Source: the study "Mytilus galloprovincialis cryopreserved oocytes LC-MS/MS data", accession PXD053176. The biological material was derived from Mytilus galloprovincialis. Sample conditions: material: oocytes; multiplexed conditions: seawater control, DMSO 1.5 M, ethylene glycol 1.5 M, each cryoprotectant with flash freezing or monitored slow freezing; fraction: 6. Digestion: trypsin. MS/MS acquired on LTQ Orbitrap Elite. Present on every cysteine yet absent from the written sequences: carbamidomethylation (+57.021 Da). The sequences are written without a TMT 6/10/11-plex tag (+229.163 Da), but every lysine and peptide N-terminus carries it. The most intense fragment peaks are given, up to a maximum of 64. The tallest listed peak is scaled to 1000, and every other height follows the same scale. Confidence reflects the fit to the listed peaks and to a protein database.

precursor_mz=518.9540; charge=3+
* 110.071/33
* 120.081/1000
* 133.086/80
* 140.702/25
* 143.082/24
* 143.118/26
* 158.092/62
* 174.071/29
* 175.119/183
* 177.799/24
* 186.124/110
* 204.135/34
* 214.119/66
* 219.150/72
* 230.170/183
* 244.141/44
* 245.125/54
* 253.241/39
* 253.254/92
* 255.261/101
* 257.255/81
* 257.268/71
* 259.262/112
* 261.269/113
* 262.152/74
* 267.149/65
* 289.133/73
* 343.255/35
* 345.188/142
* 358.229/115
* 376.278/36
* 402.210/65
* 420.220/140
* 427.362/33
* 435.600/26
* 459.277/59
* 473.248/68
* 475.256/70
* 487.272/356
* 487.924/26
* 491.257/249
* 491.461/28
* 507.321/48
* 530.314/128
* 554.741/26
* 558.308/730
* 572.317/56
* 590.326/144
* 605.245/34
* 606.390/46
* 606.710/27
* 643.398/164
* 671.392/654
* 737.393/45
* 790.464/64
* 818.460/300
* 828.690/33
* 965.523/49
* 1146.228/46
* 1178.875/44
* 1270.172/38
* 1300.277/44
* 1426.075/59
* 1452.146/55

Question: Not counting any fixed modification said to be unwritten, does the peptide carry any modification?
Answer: The answer is no.

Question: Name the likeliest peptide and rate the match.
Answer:
* QEAIFFVAGTSR (confidence 0.99)

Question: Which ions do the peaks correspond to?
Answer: immonium F = 120.081, y1-NH3 = 158.092, y1 = 175.119, cleaved tag = 230.170, y2-H2O = 244.141, y2-NH3 = 245.125, y2 = 262.152, y3-H2O = 345.188, b1 = 358.229, y4-H2O = 402.210, y4 = 420.220, a2 = 459.277, y5-H2O = 473.248, b2 = 487.272, y5 = 491.257, a3 = 530.314, b3 = 558.308, y6-H2O = 572.317, y6 = 590.326, a4 = 643.398, b4 = 671.392, y7 = 737.393, a5 = 790.464, b5 = 818.460, b6 = 965.523

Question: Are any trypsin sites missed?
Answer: None present.

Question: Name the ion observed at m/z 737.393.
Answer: m/z 737.393 is identified as y7, representing the last 7 residues (FVAGTSR), charge 1+.